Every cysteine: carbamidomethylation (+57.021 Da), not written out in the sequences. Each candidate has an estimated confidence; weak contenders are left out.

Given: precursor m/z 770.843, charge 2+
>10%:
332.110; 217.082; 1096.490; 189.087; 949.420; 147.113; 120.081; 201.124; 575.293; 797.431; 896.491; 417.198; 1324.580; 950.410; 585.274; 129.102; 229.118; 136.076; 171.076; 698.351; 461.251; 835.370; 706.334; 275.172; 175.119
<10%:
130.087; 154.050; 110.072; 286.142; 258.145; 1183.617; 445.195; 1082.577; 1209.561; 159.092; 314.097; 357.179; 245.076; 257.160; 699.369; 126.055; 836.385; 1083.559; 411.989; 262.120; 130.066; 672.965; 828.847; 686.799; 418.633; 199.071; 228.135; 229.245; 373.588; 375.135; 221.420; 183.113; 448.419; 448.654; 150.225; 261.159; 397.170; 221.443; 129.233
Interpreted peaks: 147.11 is y1 +K | 275.17 is y2 +Q | 461.25 is y3 +W | 575.29 is y4 +N | 706.33 is y5 +M | 835.37 is y6 +E | 949.42 is y7 +N | 1096.49 is y8 +F | 217.08 is b2 +SE | 332.11 is b3 +D | 445.20 is b4 +L | 129.10 is y1-H2O | 130.09 is y1-NH3 | 257.16 is y2-H2O | 258.15 is y2-NH3 | 199.07 is b2-H2O | 314.10 is b3-H2O | 189.09 is a2 | 417.20 is a4 | 201.12 is internal-DL-CO | 229.12 is internal-DL | 245.08 is internal-ED | 261.16 is internal-LF | 262.12 is internal-FN | 375.14 is internal-NEM | 120.08 is imm(F) | 159.09 is imm(W)
Best hit: SEDLFNEMNWQK
Certainty: high
Alternative assignments: none in contention
Mods: none
Molecular formula: C67H97N17O23S
Calculated monoisotopic mass: 1539.6664 Da
Matched intensity: 64%
Cleavages seen: 10 of 11
Protein match: Inositol 1,4,5-trisphosphate-gated calcium channel ITPR1 (Itpr1, P11881)

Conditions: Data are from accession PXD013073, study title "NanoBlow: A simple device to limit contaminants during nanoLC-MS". Source organism: Mus musculus. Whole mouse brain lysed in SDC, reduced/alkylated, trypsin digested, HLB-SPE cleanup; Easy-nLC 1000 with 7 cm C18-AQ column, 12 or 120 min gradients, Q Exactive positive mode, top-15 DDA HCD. The sample: material: brain tryptic digest; dose: 100 ng peptide injected. The protein sample was treated with trypsin for digestion. MS2 spectra: HCD, acquired on Q Exactive.